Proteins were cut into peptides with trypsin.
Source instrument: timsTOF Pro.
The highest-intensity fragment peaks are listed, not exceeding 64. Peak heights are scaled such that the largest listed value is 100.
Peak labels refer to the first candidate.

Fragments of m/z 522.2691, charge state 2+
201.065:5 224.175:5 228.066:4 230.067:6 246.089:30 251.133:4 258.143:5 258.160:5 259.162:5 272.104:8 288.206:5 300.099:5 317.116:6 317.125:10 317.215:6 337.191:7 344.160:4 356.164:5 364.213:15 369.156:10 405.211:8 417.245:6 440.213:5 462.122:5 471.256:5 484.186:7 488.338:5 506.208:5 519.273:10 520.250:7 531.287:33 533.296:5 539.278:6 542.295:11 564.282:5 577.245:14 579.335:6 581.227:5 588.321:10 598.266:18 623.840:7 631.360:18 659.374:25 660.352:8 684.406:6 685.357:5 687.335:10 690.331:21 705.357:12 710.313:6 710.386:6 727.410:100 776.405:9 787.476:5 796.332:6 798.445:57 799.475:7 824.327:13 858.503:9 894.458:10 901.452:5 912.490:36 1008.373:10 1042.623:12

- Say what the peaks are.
    246.089 b2
  288.206 y2
  300.099 b3-NH3
  317.125 b3
  364.213 y6++
  417.245 y3
  440.213 PVNE internal
  531.287 y4
  710.386 y6-NH3
  727.410 y6
  798.445 y7
  912.490 y8

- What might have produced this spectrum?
  MNAPVNELR [0.99]
Probable co-eluting peptide: KFEDAIAKGDVAVAK [z=3] - b3 405.211, y7 659.374, y9 858.503, y11 1042.623